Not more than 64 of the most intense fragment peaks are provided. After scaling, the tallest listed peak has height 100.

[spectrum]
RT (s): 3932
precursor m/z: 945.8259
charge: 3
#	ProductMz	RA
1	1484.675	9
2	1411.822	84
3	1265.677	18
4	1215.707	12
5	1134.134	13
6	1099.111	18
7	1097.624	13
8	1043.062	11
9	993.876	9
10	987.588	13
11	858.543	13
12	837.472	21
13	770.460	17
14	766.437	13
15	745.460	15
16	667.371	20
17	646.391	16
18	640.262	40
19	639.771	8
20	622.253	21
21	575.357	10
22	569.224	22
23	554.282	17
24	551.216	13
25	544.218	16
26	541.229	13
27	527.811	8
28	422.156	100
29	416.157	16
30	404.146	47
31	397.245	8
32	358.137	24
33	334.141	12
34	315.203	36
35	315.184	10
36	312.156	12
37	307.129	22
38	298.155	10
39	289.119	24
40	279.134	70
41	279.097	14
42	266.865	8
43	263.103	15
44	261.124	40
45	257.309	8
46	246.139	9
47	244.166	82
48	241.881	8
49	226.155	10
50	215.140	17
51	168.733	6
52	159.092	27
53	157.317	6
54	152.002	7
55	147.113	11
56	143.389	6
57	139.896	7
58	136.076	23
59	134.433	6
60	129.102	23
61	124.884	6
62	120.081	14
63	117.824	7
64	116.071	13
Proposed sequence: [Acetyl]-TYDFAIQNDWKPVDLEIVAFIAPK
Probability correct: 0.85
Modifications: acetylation on the N-terminus; Theoretical neutral mass: 2834.4531 Da; Error: +1.0 ppm; Bonds covered: 15 of 23; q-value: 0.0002; Precursor neutral mass: 2834.456 Da; Residues the ladder does not order: T1-Y2, I6-W10, P12-V13, D14-L15, F20-I21
Interpreted peaks: 116.071 = a(1), 120.081 = imm F, 129.102 = y(1)-H2O, 136.076 = imm Y, 147.113 = y(1), 159.092 = imm W, 226.155 = y(2)-H2O, 244.166 = y(2), 263.103 = int. DF, 279.097 = int. YD, 279.134 = a(2), 289.119 = b(2)-H2O, 307.129 = b(2), 312.156 = int. PVD, 315.184 = y(6)-NH3^2, 315.203 = y(3), 334.141 = int. DFA, 358.137 = int. QND, 404.146 = b(3)-H2O, 416.157 = int. NDW, 422.156 = b(3), 541.229 = a(4), 544.218 = int. QNDW, 551.216 = b(4)-H2O, 554.282 = int. PVDLE, 569.224 = b(4), 575.357 = y(5), 622.253 = b(5)-H2O, 640.262 = b(5), 646.391 = y(6), 667.371 = int. PVDLEI, 745.460 = y(7), 770.460 = y(14)^2, 858.543 = y(8), 987.588 = y(9), 1134.134 = y(20)^2, 1215.707 = y(11), 1411.822 = y(13)

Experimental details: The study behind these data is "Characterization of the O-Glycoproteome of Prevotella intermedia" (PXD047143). Organism of origin: Prevotella intermedia ATCC 25611 = DSM 20706. Sample conditions: strain: ATCC 25611. Proteins were cut into peptides with trypsin. Which instrument? Orbitrap Fusion Lumos.